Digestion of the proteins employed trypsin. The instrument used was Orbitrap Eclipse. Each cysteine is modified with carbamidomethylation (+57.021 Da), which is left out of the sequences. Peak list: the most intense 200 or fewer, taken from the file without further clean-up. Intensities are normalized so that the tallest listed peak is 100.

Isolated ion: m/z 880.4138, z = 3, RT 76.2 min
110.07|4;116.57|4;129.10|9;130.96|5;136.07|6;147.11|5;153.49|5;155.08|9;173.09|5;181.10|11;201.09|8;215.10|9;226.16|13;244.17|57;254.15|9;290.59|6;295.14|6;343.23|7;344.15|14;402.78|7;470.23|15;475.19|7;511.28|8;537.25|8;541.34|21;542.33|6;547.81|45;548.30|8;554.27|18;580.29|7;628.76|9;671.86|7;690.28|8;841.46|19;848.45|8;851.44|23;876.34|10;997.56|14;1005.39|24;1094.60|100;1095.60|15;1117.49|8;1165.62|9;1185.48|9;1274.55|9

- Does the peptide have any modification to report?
  Modifications to report: none.

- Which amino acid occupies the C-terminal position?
  Lysine, symbol K.

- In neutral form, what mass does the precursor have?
  Take the m/z, subtract 1.00728, multiply what remains by 3, and you get 2638.220 Da.

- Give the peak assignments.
  147.11 y(1) | 244.17 y(2) | 343.23 y(3) | 541.34 y(5) | 841.46 y(7) | 997.56 y(9) | 1094.60 y(10) | 547.81 y(10)^2+ | 1165.62 y(11) | 215.10 b(2) | 344.15 b(3) | 475.19 b(4) | 690.28 b(6) | 876.34 b(8) | 1005.39 b(9) | 129.10 y(1)-H2O | 226.16 y(2)-H2O | 1185.48 b(11)-H2O | 155.08 internal PG | 173.09 internal TA | 201.09 internal AE | 254.15 internal PGV | 470.23 internal PTAAE | 554.27 internal PGVWN | 548.30 y(10)^2+ isotope | 1095.60 y(10) isotope

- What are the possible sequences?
  VDEMSQGEEPTAAEAPGVWNPTVPK
Probability: 99%
Could also be: -

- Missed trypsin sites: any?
  Missed cleavages: none.